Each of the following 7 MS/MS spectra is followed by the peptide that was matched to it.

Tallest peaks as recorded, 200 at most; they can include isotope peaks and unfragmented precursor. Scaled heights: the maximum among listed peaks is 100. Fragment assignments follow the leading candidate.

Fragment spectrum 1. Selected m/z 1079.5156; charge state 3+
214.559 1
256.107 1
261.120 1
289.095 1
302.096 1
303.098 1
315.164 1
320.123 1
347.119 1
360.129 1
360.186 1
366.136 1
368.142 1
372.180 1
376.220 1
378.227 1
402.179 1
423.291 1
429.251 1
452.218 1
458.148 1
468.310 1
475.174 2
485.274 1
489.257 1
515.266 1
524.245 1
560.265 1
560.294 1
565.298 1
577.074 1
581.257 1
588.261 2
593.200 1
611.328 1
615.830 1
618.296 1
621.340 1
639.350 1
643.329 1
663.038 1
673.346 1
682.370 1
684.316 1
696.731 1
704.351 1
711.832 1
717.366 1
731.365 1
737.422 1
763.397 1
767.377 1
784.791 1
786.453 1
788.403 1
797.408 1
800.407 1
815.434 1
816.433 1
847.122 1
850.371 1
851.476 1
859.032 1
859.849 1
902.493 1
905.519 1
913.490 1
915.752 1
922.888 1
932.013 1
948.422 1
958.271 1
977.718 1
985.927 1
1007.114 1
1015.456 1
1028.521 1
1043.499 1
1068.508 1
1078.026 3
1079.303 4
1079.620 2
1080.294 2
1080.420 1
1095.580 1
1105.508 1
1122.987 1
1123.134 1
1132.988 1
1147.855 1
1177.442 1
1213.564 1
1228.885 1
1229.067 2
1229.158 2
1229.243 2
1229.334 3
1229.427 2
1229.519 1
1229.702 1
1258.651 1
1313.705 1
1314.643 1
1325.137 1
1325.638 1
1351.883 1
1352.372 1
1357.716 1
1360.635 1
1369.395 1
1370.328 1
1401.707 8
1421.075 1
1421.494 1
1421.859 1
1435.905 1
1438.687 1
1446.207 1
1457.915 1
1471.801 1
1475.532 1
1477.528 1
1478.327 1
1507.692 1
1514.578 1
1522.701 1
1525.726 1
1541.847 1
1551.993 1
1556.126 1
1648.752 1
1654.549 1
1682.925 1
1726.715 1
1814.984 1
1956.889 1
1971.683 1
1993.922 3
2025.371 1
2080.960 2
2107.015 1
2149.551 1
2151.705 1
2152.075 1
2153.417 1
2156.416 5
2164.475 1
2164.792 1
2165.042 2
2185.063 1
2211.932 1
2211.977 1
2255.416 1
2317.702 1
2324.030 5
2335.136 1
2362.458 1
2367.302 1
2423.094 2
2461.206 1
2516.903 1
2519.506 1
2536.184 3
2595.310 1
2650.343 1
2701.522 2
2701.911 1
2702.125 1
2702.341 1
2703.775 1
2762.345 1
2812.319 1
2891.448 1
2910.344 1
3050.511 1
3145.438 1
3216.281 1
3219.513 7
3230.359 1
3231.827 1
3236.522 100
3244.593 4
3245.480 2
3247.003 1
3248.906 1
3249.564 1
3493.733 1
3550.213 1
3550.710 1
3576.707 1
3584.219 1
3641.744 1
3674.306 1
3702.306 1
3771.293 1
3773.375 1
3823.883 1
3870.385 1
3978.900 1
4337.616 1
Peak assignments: 3236.522: precursor; 1401.707: y(12); 2324.030: y(20); 2536.184: y(22); 1993.922: y(17); 588.261: b(4); 2423.094: y(21); 2080.960: y(18); 475.174: b(3); 913.490: b(7); 1325.638: y(23)++ isotope; 347.119: b(2); 1325.137: y(23)++; 2762.345: y(24); 560.265: a(4); 524.245: y(4); 684.316: b(5)-NH3; 1028.521: b(8); 797.408: b(6)-NH3; 1438.687: b(24)++; 360.186: y(6)-NH3++; 458.148: b(3)-NH3; 560.294: y(9)++; 1522.701: b(26)-H2O++; 1525.726: y(26)++
Peptide: WC[Carbamidomethyl]QLILVDQSPGC[Carbamidomethyl]YDPGQHVFLVYGER (0.90)
Calculated mass: 3235.5219 Da | From protein: Midasin (Mdn1, A2ANY6)

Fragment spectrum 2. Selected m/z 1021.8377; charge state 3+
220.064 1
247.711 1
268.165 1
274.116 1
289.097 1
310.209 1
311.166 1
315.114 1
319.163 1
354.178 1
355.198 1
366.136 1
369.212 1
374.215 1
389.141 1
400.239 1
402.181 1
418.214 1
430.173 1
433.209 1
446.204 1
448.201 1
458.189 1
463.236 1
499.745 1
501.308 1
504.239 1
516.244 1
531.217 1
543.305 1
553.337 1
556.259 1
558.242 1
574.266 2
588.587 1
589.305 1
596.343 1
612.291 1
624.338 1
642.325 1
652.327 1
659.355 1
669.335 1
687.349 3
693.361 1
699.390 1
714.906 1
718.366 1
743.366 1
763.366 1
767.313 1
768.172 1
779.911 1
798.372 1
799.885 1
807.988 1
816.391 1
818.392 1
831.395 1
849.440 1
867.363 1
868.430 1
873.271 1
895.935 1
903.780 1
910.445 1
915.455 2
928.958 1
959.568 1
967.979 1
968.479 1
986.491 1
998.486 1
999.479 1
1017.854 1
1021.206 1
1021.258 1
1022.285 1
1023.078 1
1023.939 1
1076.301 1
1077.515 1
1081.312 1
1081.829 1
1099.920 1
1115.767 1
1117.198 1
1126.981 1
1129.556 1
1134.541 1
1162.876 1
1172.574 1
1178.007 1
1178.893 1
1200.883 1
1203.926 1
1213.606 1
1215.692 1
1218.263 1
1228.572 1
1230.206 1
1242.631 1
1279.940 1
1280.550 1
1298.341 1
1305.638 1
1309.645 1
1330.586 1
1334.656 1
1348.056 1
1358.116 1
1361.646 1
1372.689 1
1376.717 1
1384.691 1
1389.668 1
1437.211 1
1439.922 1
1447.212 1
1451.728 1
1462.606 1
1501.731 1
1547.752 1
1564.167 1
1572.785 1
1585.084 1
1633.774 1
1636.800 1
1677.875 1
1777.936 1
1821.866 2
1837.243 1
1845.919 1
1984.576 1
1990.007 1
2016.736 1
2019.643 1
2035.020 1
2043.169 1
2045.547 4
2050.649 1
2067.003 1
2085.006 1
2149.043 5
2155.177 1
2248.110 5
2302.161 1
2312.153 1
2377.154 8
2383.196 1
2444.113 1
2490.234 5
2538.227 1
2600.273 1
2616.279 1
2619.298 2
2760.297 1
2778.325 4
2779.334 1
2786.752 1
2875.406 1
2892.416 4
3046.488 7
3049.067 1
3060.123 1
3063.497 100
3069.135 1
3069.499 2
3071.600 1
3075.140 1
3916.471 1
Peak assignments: 3063.497: precursor; 2377.154: y(20); 2149.043: y(18); 2490.234: y(21); 2248.110: y(19); 2778.325: y(23); 687.349: b(6); 574.266: b(5); 1821.866: y(15); 915.455: b(8); 816.391: b(7); 967.979: y(16)++; 2779.334: y(23) isotope; 1309.645: y(22)++; 446.204: b(4); 669.335: b(6)-H2O; 2600.273: y(22)-H2O; 2760.297: y(23)-H2O; 659.355: a(6); 1389.668: y(23)++; 268.165: b(3)-H2O; 402.181: LC[Carbamidomethyl]Q internal; 818.392: y(14)++; 1134.541: y(9); 418.214: a(4); 968.479: y(16)++ isotope; 1334.656: y(11); 556.259: b(5)-H2O; 2067.003: b(18); 1129.556: b(10); 1242.631: b(11); 1437.211: y(24)-H2O++
Peptide: ATLC[Carbamidomethyl]QLEVDVLWSDVISHPPEGQWQR (0.90)
Calculated mass: 3062.4920 Da | From protein: DNA polymerase delta catalytic subunit (Pold1, P52431)

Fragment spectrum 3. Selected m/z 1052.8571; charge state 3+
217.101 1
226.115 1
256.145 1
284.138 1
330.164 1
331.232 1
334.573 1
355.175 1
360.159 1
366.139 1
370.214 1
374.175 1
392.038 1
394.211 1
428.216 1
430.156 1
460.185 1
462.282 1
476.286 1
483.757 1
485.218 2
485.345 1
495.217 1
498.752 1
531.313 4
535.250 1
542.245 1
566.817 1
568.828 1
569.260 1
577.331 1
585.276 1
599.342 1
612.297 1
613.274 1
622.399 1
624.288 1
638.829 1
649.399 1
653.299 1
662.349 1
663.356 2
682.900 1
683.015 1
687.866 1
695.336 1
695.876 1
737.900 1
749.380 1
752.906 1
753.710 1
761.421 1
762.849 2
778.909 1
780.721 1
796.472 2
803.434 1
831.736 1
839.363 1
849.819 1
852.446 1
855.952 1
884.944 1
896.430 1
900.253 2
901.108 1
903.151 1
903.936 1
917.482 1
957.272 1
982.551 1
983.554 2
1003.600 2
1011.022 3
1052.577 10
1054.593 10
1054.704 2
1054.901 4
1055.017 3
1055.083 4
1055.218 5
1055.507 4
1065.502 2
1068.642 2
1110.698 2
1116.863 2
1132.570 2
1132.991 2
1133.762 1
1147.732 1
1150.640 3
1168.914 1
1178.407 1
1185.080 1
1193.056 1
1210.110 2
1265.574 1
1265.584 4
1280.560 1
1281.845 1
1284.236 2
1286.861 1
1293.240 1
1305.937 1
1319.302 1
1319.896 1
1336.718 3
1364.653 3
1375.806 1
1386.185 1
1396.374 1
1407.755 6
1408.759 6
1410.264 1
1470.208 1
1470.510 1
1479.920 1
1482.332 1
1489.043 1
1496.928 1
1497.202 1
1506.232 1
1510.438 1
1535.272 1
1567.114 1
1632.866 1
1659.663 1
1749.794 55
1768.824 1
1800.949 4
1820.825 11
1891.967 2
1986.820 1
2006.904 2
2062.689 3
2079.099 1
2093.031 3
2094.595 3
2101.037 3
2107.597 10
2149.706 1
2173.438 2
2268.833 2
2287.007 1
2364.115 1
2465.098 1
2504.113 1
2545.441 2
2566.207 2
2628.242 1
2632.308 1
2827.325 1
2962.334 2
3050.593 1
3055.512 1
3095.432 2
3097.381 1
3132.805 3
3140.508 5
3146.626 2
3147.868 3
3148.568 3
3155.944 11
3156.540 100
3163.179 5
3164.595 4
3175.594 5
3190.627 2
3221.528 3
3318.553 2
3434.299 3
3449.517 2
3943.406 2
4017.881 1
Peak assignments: 3156.540: precursor; 1749.794: y(15); 1820.825: y(16); 1407.755: b(12); 1408.759: b(12) isotope; 1265.584: y(11); 531.313: y(5); 1364.653: y(12); 1150.640: b(10); 1336.718: b(11); 1891.967: b(16); 796.472: b(7); 2006.904: y(17); 762.849: y(13)++; 485.218: PQC[Carbamidomethyl]V internal; 649.399: b(6); 982.551: b(8); 662.349: y(6); 761.421: y(7); 566.817: b(10)-H2O++; 355.175: WAP internal; 1497.202: b(26)-NH3++; 752.906: b(13)++; 1470.208: b(25)++; 1632.866: b(14); 613.274: PQC[Carbamidomethyl]VQ internal; 624.288: y(11)-H2O++; 1535.272: y(26)++; 460.185: NDVM internal; 331.232: y(3)
Peptide: SLLVVHFWAPWAPQC[Carbamidomethyl]VQM[Oxidation]NDVMAELAK (0.99)
Calculated mass: 3155.5395 Da | From protein: Glutaredoxin-3 (Glrx3, Q9CQM9)

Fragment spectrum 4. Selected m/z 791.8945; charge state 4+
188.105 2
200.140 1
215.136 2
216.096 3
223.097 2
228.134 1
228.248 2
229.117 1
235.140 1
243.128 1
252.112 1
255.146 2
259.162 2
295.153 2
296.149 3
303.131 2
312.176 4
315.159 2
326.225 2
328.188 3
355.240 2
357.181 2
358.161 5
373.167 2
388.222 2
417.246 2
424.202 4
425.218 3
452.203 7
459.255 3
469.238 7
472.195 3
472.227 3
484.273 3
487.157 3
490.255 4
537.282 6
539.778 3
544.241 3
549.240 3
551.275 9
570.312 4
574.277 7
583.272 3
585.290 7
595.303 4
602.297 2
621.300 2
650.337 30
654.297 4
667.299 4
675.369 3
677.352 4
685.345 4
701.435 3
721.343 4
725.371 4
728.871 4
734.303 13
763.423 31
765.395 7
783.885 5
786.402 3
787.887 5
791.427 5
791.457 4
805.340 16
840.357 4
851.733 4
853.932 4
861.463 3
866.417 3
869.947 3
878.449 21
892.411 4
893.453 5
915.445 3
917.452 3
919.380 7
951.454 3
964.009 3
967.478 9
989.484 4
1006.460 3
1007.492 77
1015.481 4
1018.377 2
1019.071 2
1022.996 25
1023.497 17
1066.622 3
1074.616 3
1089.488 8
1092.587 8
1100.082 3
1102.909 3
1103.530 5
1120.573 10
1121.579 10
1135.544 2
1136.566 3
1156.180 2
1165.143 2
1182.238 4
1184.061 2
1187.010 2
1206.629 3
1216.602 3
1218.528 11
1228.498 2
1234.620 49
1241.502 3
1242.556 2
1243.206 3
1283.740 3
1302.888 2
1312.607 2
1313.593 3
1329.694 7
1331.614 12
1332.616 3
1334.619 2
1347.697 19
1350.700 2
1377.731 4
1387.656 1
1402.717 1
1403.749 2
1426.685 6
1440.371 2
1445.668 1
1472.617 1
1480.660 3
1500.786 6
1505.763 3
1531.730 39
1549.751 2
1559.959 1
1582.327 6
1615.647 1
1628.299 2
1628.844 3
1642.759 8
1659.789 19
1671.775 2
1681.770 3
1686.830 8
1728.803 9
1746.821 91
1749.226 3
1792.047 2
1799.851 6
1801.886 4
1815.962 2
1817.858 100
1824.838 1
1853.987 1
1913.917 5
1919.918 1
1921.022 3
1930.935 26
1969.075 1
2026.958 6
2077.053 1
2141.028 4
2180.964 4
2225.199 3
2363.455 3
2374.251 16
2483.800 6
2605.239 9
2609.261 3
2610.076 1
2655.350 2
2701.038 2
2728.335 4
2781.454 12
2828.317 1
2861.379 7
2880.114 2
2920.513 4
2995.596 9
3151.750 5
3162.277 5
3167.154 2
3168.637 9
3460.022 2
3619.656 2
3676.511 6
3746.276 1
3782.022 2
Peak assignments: 1817.858: y(16); 1746.821: y(15); 1007.492: b(9); 1234.620: b(11); 1531.730: y(13); 763.423: b(7); 650.337: b(6); 1930.935: y(17); 1022.996: y(18)++; 878.449: b(8); 1659.789: y(14); 1347.697: b(12); 1023.497: y(18)++ isotope; 805.340: y(6); 734.303: y(5); 1331.614: y(11); 1218.528: y(10); 1121.579: b(10) isotope; 1120.573: b(10); 551.275: b(5); 1728.803: y(15)-H2O; 1089.488: y(9); 1642.759: y(14)-NH3; 1092.587: a(10); 452.203: b(4); 1329.694: b(12)-H2O; 574.277: y(4); 919.380: y(7); 2026.958: y(18)-H2O; 1799.851: y(16)-H2O; 1426.685: y(12)-H2O; 358.161: LDE internal; 1913.917: y(17)-NH3; 2141.028: y(19)-NH3; 312.176: y(2); 989.484: b(9)-H2O; 328.188: VLD internal; 1313.593: y(11)-H2O; 1206.629: a(11); 1216.602: b(11)-H2O; 1505.763: b(14); 216.096: SQ internal; 1332.616: y(11) isotope; 295.153: y(2)-NH3; 1135.544: y(20)-NH3++; 303.131: SQS internal; 228.134: LN internal; 229.117: LD internal; 200.140: LN-CO internal
Peptide: AGHWVVLDELNLASQSILEGLNAC[Carbamidomethyl]FDHR (0.99)
Calculated mass: 3163.5509 Da | From protein: Midasin (Mdn1, A2ANY6)

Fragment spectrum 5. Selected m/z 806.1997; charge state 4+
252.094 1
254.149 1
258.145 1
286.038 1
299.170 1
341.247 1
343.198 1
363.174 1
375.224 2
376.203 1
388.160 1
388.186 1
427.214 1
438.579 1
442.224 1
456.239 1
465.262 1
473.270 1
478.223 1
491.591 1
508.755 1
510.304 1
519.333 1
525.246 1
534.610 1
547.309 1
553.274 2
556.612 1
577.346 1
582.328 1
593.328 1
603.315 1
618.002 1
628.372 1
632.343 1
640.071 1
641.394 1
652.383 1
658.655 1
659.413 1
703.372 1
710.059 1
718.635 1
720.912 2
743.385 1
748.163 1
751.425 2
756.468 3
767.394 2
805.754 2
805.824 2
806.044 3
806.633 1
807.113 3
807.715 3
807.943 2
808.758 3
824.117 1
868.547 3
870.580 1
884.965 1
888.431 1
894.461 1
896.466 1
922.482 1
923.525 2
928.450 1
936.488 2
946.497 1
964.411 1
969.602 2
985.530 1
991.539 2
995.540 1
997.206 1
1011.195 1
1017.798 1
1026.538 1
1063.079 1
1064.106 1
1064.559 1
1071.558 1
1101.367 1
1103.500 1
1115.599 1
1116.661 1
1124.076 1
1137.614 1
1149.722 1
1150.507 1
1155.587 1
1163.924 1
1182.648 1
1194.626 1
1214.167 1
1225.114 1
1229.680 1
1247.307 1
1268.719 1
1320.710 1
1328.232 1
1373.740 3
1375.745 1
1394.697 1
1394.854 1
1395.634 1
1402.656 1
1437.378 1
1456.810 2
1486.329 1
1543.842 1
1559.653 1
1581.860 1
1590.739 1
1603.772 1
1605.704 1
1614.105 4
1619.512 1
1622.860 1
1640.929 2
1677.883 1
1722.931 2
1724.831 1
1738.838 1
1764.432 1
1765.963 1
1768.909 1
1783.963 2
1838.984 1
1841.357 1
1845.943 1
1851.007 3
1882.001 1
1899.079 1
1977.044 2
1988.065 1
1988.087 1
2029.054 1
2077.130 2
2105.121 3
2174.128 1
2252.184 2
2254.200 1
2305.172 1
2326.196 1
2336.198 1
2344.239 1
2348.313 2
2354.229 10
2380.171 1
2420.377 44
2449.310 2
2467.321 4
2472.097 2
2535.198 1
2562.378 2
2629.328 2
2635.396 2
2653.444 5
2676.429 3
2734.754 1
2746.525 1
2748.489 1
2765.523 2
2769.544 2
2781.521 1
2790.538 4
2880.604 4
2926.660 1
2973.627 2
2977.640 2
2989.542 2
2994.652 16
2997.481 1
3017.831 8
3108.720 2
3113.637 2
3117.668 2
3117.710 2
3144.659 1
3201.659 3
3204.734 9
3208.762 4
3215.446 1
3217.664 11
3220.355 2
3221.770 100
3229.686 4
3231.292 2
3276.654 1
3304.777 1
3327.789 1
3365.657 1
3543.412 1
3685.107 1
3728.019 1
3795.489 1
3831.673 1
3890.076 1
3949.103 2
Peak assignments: 3221.770: precursor; 2994.652: y(25); 2354.229: b(19); 2653.444: y(22); 2467.321: b(20); 868.547: y(8); 2449.310: b(20)-H2O; 969.602: y(9); 375.224: y(3); 2635.396: b(22); 2977.640: y(25)-NH3; 641.394: y(6)-NH3; 1116.661: y(10); 2748.489: b(23); 258.145: y(2)-H2O; 985.530: y(17)-NH3++; 2336.198: b(19)-H2O; 456.239: b(4)
Peptide: NLDLLYKYIVHKTYGFHFTIPALVVEK (0.90)
Calculated mass: 3220.7689 Da | From protein: Cytoplasmic dynein 1 light intermediate chain 2 (Dync1li2, Q6PDL0)

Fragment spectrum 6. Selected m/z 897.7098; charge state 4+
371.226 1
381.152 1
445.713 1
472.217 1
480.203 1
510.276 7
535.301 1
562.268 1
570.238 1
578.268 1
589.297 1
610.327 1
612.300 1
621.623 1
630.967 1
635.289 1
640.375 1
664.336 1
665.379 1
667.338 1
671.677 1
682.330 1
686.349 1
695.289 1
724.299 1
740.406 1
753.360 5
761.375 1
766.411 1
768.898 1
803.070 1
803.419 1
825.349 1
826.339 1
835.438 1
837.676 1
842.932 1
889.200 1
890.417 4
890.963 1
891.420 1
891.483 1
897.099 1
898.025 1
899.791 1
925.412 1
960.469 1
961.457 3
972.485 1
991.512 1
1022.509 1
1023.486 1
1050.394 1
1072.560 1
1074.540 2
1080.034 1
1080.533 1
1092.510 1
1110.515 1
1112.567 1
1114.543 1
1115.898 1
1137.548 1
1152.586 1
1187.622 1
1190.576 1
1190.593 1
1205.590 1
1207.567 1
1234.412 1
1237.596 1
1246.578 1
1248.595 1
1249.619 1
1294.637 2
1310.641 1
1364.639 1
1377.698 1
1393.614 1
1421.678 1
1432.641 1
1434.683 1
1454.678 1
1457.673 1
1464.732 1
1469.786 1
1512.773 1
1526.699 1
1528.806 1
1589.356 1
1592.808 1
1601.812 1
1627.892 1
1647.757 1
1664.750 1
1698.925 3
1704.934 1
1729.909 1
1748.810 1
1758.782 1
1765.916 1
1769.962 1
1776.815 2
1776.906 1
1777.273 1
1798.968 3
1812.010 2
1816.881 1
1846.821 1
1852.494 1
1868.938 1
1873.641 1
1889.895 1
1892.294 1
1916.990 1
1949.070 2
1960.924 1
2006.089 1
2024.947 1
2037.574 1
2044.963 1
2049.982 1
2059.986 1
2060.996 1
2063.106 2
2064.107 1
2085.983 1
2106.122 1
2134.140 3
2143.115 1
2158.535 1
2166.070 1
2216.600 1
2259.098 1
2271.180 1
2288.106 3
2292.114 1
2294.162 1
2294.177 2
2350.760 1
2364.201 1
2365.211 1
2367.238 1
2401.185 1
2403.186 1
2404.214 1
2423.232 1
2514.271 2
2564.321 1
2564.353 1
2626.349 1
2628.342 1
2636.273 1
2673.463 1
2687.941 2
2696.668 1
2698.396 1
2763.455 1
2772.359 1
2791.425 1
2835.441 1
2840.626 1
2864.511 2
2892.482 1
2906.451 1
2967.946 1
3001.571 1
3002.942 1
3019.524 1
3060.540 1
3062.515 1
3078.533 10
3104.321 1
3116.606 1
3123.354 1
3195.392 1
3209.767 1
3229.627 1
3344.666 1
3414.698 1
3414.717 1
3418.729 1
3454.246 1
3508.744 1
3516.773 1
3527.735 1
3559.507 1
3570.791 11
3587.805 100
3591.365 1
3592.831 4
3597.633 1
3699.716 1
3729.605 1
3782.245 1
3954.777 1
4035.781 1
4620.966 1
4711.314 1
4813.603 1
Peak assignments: 3587.805: precursor; 3078.533: b(31); 510.276: y(4); 753.360: y(7); 890.417: y(8); 961.457: y(9); 2134.140: y(21); 2288.106: b(23); 1698.925: y(16); 1776.815: b(18); 1949.070: y(18); 1812.010: y(17); 2063.106: y(20); 2294.177: y(22); 2514.271: b(25); 2864.511: y(28); 1294.637: b(13); 1074.540: y(10); 2401.185: b(24); 3001.571: y(29); 1960.924: b(20); 1889.895: b(19); 1205.590: b(12)-H2O; 2835.441: b(28); 1110.515: b(11); 2059.986: b(21); 2064.107: y(20) isotope; 3516.773: y(34); 891.420: y(8) isotope; 724.299: b(7); 445.713: y(8)++; 2763.455: y(27); 1187.622: y(11); 2006.089: y(19); 3344.666: y(32); 3060.540: b(31)-H2O; 1023.486: b(10); 2892.482: b(29); 2698.396: b(27); 1748.810: a(18); 1528.806: y(14); 2060.996: b(21) isotope; 1080.034: b(22)++; 1092.510: b(11)-H2O; 1627.892: y(15); 3116.606: y(30); 1080.533: b(22)++ isotope; 612.300: b(12)++; 381.152: HGAD internal; 1758.782: b(18)-H2O; 472.217: b(5); 825.349: b(8); 1454.678: b(14); 371.226: VSLA internal
Peptide: ATANNDHTVVSLAC[Carbamidomethyl]AGGHLAVVELLLAHGADPTHR (0.99)
Calculated mass: 3586.8063 Da

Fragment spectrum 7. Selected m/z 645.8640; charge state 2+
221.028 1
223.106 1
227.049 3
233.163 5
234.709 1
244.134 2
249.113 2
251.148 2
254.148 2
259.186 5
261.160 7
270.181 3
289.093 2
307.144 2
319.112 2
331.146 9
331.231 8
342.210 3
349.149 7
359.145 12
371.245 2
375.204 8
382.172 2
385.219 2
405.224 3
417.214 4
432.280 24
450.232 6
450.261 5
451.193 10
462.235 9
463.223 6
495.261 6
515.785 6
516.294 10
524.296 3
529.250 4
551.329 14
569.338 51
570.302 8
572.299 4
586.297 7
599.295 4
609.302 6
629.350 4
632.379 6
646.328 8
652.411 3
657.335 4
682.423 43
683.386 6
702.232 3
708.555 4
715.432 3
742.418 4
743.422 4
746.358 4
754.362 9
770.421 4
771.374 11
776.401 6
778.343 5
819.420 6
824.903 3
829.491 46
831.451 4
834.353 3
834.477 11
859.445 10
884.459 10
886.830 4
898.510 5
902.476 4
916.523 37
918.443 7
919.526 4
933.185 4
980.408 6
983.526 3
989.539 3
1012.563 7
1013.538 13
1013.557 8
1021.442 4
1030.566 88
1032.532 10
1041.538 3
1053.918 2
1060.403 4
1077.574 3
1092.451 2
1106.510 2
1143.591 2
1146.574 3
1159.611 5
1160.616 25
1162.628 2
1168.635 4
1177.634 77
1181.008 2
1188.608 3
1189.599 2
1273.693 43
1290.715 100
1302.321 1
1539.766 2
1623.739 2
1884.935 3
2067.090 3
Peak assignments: 1290.715: precursor; 1030.566: y(9); 1177.634: y(10); 569.338: y(5); 829.491: y(7); 682.423: y(6); 916.523: y(8); 1160.616: y(10)-NH3; 432.280: y(4); 551.329: y(5)-H2O; 859.445: b(7); 462.235: b(4); 331.231: y(3); 375.204: b(3); 261.160: b(2); 349.149: FNS internal; 1012.563: y(9)-H2O; 609.302: b(5); 515.785: y(9)++; 898.510: y(8)-H2O; 233.163: a(2); 831.451: a(7); 251.148: LH internal
Peptide: IFNSFLHTALK (0.99)
Calculated mass: 1289.7132 Da | From protein: Probable E3 ubiquitin-protein ligase HERC4 (Herc4, Q6PAV2)

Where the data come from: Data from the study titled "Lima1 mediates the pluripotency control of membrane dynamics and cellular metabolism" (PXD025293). The sample under study is from Mus musculus. The study examines the role of Lima1 in mouse embryos and pluripotent stem cells, including its control by the naive pluripotency circuit and its function in membrane blebbing and mitochondrial energetics. This proteomics dataset identifies potential Lima1 interactors by proximity-dependent biotinylation followed by enrichment of biotinylated peptides. The peptides result from digestion with trypsin. Instrument of acquisition: timsTOF Pro. These are deconvoluted peaks, so an ion of higher charge, the precursor included, can appear at its 1+ m/z.